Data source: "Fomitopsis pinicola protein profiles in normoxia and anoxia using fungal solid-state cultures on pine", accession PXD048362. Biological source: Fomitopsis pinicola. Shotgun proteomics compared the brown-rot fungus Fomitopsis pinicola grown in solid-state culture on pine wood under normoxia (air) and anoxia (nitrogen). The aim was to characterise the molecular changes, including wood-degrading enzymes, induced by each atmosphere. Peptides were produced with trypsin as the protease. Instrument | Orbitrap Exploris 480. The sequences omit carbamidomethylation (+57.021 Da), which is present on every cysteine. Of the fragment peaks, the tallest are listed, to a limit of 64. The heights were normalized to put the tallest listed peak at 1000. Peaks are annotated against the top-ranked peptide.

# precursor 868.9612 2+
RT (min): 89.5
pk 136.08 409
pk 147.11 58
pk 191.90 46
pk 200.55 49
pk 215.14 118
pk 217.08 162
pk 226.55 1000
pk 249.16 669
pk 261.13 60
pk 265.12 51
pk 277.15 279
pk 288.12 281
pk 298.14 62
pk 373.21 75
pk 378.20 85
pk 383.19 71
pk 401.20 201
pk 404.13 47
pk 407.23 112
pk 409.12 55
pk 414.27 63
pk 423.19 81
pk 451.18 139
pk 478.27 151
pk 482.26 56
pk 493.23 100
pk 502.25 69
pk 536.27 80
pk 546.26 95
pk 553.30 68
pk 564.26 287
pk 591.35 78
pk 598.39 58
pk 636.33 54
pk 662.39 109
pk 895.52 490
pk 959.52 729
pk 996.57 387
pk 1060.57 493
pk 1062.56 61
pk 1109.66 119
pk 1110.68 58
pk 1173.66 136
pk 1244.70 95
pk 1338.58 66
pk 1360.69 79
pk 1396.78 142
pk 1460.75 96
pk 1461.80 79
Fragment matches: y1 +K (147.11); y3 +M(+15.99)L (407.23); y4 +A (478.27); y5 +L (591.35); y6 +A (662.39); y9 +PAE (959.52); y10 +T (1060.57); y11 +I (1173.66); y12 +A (1244.70); y14 +TD (1460.75); b2 +YI (277.15); b3 +T (378.20); b4 +D (493.23); b5 +A (564.26); y4-CH4SO (414.27); y6-CH4SO (598.39); y9-CH4SO (895.52); y10-CH4SO (996.57); y11-CH4SO (1109.66); b5-H2O (546.26); a2 (249.16); a5 (536.27); internal IT (215.14); internal TD (217.08); internal TDA (288.12); internal PAE (298.14); internal ITDA (401.20); internal PAEAL (482.26); immonium Y (136.08)
Top hit: YITDAITPAEALAM(+15.99)LK
ID confidence: very high, 99%
Modifications: oxidation on M14
Theoretical neutral mass: 1735.9066 Da
Bond coverage: 11 of 15
Protein match: L-fuconate dehydratase (FOMPIDRAFT_1056027, S8DII5)
Protein positions: 151-166
Observed mass: 1735.908 Da